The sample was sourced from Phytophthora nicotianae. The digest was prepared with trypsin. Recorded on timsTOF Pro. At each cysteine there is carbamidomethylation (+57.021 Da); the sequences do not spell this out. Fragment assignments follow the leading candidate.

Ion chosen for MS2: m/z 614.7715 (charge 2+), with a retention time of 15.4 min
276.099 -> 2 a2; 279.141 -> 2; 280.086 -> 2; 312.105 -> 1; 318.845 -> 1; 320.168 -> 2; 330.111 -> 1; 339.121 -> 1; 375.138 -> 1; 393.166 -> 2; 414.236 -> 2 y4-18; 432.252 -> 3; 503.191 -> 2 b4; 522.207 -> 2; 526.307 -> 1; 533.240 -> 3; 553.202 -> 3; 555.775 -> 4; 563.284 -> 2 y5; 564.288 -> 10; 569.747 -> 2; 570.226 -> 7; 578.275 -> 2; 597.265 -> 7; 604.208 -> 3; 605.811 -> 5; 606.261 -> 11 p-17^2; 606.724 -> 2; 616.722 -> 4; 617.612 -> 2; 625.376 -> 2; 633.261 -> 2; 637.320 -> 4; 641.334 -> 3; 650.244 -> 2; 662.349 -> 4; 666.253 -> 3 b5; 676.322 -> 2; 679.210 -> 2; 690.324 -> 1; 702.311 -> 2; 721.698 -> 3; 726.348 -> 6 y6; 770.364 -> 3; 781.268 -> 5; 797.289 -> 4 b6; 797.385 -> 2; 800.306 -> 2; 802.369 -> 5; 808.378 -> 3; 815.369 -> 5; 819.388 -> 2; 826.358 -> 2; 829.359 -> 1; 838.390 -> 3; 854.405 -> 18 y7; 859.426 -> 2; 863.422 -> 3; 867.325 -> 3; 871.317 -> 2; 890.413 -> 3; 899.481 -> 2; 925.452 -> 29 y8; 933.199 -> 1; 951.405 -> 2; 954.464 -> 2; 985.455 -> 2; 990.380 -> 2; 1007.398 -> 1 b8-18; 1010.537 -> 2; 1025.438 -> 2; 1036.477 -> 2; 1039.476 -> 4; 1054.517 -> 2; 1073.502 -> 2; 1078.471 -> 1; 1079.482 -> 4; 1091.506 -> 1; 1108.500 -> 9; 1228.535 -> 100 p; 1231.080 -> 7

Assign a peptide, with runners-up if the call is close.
{"CE[+14.0157]AQYMIDGK": "strong"}

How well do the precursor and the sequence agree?
From the calculated m/z, 614.7705, an error of +1.7 ppm follows.

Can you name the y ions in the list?
y5, y6, y7 and y8.

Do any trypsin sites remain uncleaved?
Zero.